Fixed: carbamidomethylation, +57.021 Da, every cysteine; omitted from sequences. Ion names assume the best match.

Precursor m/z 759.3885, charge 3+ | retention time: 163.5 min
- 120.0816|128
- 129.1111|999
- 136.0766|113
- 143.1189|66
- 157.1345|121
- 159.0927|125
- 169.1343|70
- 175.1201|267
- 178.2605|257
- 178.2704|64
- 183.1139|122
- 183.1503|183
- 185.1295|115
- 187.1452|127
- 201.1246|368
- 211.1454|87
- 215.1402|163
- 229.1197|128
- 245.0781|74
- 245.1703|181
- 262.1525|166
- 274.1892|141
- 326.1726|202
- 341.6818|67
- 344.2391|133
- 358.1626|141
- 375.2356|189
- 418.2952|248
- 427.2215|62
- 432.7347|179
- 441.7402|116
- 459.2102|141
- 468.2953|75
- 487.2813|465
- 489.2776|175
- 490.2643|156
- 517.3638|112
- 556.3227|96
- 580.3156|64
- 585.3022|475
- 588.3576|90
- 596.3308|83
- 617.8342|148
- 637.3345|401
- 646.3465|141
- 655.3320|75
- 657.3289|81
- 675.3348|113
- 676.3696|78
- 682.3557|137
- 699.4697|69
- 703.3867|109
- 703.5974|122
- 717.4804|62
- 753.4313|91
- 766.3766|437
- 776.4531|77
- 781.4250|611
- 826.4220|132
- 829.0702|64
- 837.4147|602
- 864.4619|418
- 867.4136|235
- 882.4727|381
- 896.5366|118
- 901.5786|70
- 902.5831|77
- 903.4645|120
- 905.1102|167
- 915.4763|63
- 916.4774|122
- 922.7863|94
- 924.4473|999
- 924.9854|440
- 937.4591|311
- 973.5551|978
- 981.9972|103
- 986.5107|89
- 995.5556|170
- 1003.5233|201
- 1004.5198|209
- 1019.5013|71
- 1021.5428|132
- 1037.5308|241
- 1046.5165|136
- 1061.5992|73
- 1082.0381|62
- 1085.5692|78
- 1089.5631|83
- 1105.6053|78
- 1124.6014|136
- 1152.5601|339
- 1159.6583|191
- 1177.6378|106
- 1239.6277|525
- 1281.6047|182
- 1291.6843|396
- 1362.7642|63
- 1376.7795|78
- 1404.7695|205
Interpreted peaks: 175.1201 -> y1; 262.1525 -> y2; 375.2356 -> y3; 490.2643 -> y4; 637.3345 -> y5; 766.3766 -> y6; 837.4147 -> y7; 924.4473 -> y8; 1037.5308 -> y9; 1152.5601 -> y10; 1281.6047 -> y11; 585.3022 -> b5; 682.3557 -> b6; 341.6818 -> b6^2; 781.4250 -> b7; 882.4727 -> b8; 441.7402 -> b8^2; 995.5556 -> b9; 1124.6014 -> b10; 1239.6277 -> b11; 864.4619 -> b8-H2O; 432.7347 -> b8-H2O^2; 489.2776 -> b9-H2O^2; 753.4313 -> a7; 157.1345 -> LA-CO internal; 183.1139 -> VT-H2O internal; 185.1295 -> LA internal; 187.1452 -> TL-CO internal; 201.1246 -> VT internal; 215.1402 -> TL internal; 229.1197 -> DL internal; 245.0781 -> ED internal; 358.1626 -> LED internal; 459.2102 -> TLED internal; 655.3320 -> PVTLED internal; 120.0816 -> immonium F
Likeliest peptide: RLAEDPVTLEDLSAEFDISR
Match probability: 99%
PTMs: none | Formula: C98H158N26O36 | Calculated monoisotopic mass: 2275.1332 Da | Cleavages seen: 15 of 19 | Taxon: Rhizobium etli | Neutral mass: 2275.144 Da | Order not fixed by the main ion series: R1-D5

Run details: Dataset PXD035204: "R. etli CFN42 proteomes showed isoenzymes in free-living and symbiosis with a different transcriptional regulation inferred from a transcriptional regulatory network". Sample: Rhizobium etli CFN 42. Sample conditions: strain: CFN42; material: bacteroids from root nodules; setting: symbiosis with Phaseolus vulgaris; time: 18 days post-inoculation. Digested with trypsin. Tandem mass spectra were obtained on LTQ by means of HCD fragmentation.